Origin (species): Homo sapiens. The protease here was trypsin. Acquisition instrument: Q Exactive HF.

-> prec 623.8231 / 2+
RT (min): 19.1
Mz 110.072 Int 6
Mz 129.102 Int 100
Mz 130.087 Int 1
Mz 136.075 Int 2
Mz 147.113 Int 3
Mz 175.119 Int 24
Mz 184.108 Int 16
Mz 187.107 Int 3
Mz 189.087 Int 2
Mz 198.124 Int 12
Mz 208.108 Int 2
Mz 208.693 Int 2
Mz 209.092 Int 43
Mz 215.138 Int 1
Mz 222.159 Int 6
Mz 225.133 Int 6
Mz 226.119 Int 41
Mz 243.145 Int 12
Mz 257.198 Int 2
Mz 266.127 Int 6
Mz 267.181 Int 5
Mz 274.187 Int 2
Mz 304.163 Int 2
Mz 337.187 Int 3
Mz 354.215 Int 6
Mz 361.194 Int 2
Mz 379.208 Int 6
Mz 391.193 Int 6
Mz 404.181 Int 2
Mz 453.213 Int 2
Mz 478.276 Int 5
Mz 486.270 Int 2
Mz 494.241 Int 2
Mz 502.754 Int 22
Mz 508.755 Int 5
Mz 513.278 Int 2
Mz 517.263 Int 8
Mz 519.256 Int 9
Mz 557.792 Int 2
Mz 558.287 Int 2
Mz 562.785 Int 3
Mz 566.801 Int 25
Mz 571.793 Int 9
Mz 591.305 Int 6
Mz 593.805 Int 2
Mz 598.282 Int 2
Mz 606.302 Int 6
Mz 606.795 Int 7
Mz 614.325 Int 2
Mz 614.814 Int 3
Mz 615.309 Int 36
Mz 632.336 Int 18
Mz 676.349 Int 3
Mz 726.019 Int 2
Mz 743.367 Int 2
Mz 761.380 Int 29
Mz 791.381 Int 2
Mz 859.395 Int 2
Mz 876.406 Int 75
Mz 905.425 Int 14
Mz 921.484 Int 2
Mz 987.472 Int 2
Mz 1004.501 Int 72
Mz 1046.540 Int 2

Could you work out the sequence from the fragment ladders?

Charge 2+ and m/z 623.8231 put the neutral mass of the precursor at 1245.632 Da.

y ladder (C-terminus first), start = water + proton (19.018):
y1 175.119: +156.101 = R
y2 304.163: +129.044 = E
y3 391.193: +87.030 = S
y4 519.256: +128.063 = Q
y5 632.336: +113.080 = L/I
y6 761.380: +129.044 = E
y7 876.406: +115.026 = D
y8 1004.501: +128.095 = K
MH+ exceeds the last y ion by 242.14, corresponding to possibly E + L/I, or K + N

b series, N-terminal end first, starting from the mass of a proton (1.007):
b2 243.145: +242.138 = possibly E + L/I, or K + N
b4 486.270: +243.125 = possibly D + K, or R + S
b5 615.309: +129.039 = E

Together the steps give [gap 242.138]KDELQSER, with each open stretch written as its mass. L = Leu or Ile.

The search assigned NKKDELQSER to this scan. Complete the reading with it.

NK accounts for the 242.138 gap (calc. 242.138).
The whole peptide comes to 1245.631 Da, against 1245.632 measured.

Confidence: almost certain
Fragment assignments: 175.119 = y1; 304.163 = y2; 391.193 = y3; 519.256 = y4; 632.336 = y5; 761.380 = y6; 876.406 = y7; 1004.501 = y8; 502.754 = y8++; 566.801 = y9++; 243.145 = b2; 486.270 = b4; 615.309 = b5; 614.325 = y5-H2O; 743.367 = y6-H2O; 987.472 = y8-NH3; 494.241 = y8-NH3++; 557.792 = y9-H2O++; 558.287 = y9-NH3++; 225.133 = b2-H2O; 226.119 = b2-NH3; 354.215 = b3-NH3; 598.282 = b5-NH3; 614.814 = precursor-H2O++; 257.198 = int KK